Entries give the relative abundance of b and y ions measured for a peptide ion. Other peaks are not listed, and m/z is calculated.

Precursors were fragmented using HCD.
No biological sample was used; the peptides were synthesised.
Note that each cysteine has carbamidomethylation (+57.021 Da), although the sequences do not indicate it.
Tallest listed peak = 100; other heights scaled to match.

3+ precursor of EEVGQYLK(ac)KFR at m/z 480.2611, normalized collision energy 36
175.1190:45.0 [y(1)]
259.0925:17.0 [b(2)]
310.6976:16.0 [y(4)^2]
322.1874:34.0 [y(2)]
358.1609:2.0 [b(3)]
367.2396:18.0 [y(5)^2]
448.7713:47.0 [y(6)^2]
450.2823:59.0 [y(3)]
512.8005:3.0 [y(7)^2]
541.3113:84.0 [y(8)^2]
590.8455:13.0 [y(9)^2]
620.3879:100.0 [y(4)]
733.4719:72.0 [y(5)]
896.5353:88.0 [y(6)]
1024.5939:2.0 [y(7)]
1081.6152:15.0 [y(8)]

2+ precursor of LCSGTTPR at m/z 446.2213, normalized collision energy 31
175.1190:8.0 [y(1)]
272.1717:9.0 [y(2)]
274.1220:12.0 [b(2)]
373.2194:5.0 [y(3)]
389.6793:9.0 [y(7)^2]
474.2671:4.0 [y(4)]
531.2885:22.0 [y(5)]
618.3206:100.0 [y(6)]
778.3512:31.0 [y(7)]

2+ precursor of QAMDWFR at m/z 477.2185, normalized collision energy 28
175.1190:27.0 [y(1)]
200.1030:13.0 [b(2)]
322.1874:53.0 [y(2)]
331.1435:3.0 [b(3)]
377.6707:13.0 [y(5)^2]
508.2667:98.0 [y(3)]
623.2936:100.0 [y(4)]
754.3341:79.0 [y(5)]
825.3712:19.0 [y(6)]

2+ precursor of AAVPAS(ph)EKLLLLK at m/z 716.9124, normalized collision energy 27
143.0815:3.0 [b(2)]
147.1128:3.0 [y(1)]
242.1499:7.0 [b(3)]
260.1969:4.0 [y(2)]
373.2809:2.0 [y(3)]
486.3650:1.0 [y(4)]
596.3411:100.0 [y(10)^2]
599.4490:1.0 [y(5)]
645.8752:12.0 [y(11)^2]
727.5440:1.0 [y(6)]
856.5866:2.0 [y(7)]
1023.5850:1.0 [y(8)]
1060.5438:2.0 [b(10)]
1173.6279:2.0 [b(11)]
1191.6748:15.0 [y(10)]

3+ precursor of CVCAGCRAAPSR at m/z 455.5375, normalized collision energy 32
175.1190:4.0 [y(1)]
260.1064:4.0 [b(2)]
359.2037:4.0 [y(3)]
420.1370:1.0 [b(3)]
430.2408:2.0 [y(4)]
437.7192:13.0 [y(8)^2]
473.2378:22.0 [y(9)^2]
501.2780:3.0 [y(5)]
553.2531:100.0 [y(10)^2]
602.7874:15.0 [y(11)^2]

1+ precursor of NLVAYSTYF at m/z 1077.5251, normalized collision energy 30
228.1343:65.0 [b(2)]
327.2027:100.0 [b(3)]
329.1496:16.0 [y(2)]
398.2398:60.0 [b(4)]
561.3031:18.0 [b(5)]
648.3351:4.0 [b(6)]

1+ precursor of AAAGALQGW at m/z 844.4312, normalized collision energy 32
143.0815:6.0 [b(2)]
205.0972:26.0 [y(1)]
214.1186:4.0 [b(3)]
262.1186:8.0 [y(2)]
271.1401:59.0 [b(4)]
342.1772:100.0 [b(5)]
390.1772:23.0 [y(3)]
455.2613:42.0 [b(6)]
503.2613:9.0 [y(4)]
583.3198:12.0 [b(7)]
631.3198:2.0 [y(6)]
640.3413:8.0 [b(8)]
702.3569:3.0 [y(7)]

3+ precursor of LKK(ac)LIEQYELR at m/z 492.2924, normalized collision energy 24
175.1190:7.0 [y(1)]
242.1863:4.0 [b(2)]
263.1916:2.0 [b(4)^2]
288.2030:25.0 [y(2)]
290.6581:13.0 [y(4)^2]
319.7336:8.0 [b(5)^2]
354.6874:9.0 [y(5)^2]
384.2549:14.0 [b(6)^2]
412.2918:7.0 [b(3)]
417.2456:53.0 [y(3)]
419.2087:6.0 [y(6)^2]
448.2842:20.0 [b(7)^2]
475.7507:4.0 [y(7)^2]
525.3759:31.0 [b(4)]
529.8159:4.0 [b(8)^2]
580.3090:100.0 [y(4)]
617.3455:6.0 [y(9)^2]
638.4600:26.0 [b(5)]
681.3930:11.0 [y(10)^2]
708.3675:52.0 [y(5)]
767.5026:15.0 [b(6)]
837.4101:25.0 [y(6)]
895.5612:11.0 [b(7)]
950.4942:1.0 [y(7)]

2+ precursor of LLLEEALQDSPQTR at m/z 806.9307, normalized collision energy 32
175.1190:9.0 [y(1)]
227.1754:90.0 [b(2)]
276.1666:7.0 [y(2)]
340.2595:17.0 [b(3)]
404.2252:3.0 [y(3)]
416.2014:1.0 [y(7)^2]
469.3021:9.0 [b(4)]
501.2780:47.0 [y(4)]
588.3100:100.0 [y(5)]
598.3447:5.0 [b(5)]
669.3818:17.0 [b(6)]
703.3369:57.0 [y(6)]
782.4658:3.0 [b(7)]
831.3955:76.0 [y(7)]
944.4796:60.0 [y(8)]
1015.5167:55.0 [y(9)]
1144.5593:41.0 [y(10)]
1273.6019:37.0 [y(11)]
1386.6859:23.0 [y(12)]
1499.7700:1.0 [y(13)]

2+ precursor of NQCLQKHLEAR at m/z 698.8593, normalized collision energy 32
175.1190:22.0 [y(1)]
243.1088:54.0 [b(2)]
246.1561:70.0 [y(2)]
313.1745:2.0 [y(5)^2]
375.1987:26.0 [y(3)]
377.2219:2.0 [y(6)^2]
403.1394:46.0 [b(3)]
488.2827:36.0 [y(4)]
497.7932:5.0 [y(8)^2]
516.2235:13.0 [b(4)]
576.2849:2.0 [b(9)^2]
577.8086:54.0 [y(9)^2]
625.3416:100.0 [y(5)]
641.8379:17.0 [y(10)^2]
644.2820:8.0 [b(5)]
753.4366:52.0 [y(6)]
772.3770:2.0 [b(6)]
881.4952:61.0 [y(7)]
909.4360:4.0 [b(7)]
994.5792:47.0 [y(8)]
1022.5200:8.0 [b(8)]
1151.5626:17.0 [b(9)]
1154.6099:63.0 [y(9)]
1222.5997:7.0 [b(10)]

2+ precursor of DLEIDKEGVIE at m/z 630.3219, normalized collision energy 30
148.0604:80.8 [y(1)]
229.1183:100.0 [b(2)]
261.1445:76.9 [y(2)]
358.1609:82.7 [b(3)]
471.2449:9.6 [b(4)]
546.2770:3.8 [y(5)]
586.2719:5.8 [b(5)]
674.3719:15.4 [y(6)]
714.3668:1.9 [b(6)]
789.3989:57.7 [y(7)]
843.4094:7.7 [b(7)]
900.4309:26.9 [b(8)]
902.4829:57.7 [y(8)]
999.4993:50.0 [b(9)]
1031.5255:38.5 [y(9)]
1112.5834:7.7 [b(10)]

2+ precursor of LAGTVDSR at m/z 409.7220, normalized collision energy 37
175.1190:27.0 [y(1)]
185.1284:14.0 [b(2)]
242.1499:2.0 [b(3)]
262.1510:100.0 [y(2)]
377.1779:11.0 [y(3)]
476.2463:7.0 [y(4)]
577.2940:2.0 [y(5)]
634.3155:44.0 [y(6)]
705.3526:32.0 [y(7)]